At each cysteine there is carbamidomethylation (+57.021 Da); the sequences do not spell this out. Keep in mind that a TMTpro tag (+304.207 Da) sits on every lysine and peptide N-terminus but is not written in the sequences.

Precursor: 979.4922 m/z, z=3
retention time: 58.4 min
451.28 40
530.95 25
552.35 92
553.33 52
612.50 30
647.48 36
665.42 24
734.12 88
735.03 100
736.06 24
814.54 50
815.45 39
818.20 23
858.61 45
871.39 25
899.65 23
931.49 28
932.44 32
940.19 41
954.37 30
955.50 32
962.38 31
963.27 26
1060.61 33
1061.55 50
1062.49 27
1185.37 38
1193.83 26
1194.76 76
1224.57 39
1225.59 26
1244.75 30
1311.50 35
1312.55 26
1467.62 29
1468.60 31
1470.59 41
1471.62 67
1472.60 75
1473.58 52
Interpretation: TIQGNIEYSCPATNECEITK
Reliability: 90%
Next best: -
PTMs: only the fixed ones
Theoretical neutral mass: 2935.4553 Da
Mass error: -0.2 ppm
Bond coverage: 10 of 19
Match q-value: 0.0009
Residues whose order the peaks leave open: T1-Q3, G4-N5, S9-C10, P11-E15, C16-E17
Identified fragments:
y1	451.28
b7^2	530.95
y2	552.35
b8^2	612.50
b3	647.48
y3	665.42
y10^2	734.12
b5	818.20
b6	931.49
y5	954.37
b7	1060.61
b10	1470.59

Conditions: The origin of the sample is Homo sapiens. Sample details: material: retina (macular punch inferior to fovea); mixed in multiplex: post-mortem interval 12 h and 18 h, 7 donors; fraction: high pH fraction 22% acetonitrile. Proteolysis was carried out with trypsin. The measurements used Orbitrap Eclipse as the mass spectrometer and CID for fragmentation. The fragment scans are low resolution (about ±0.5 m/z).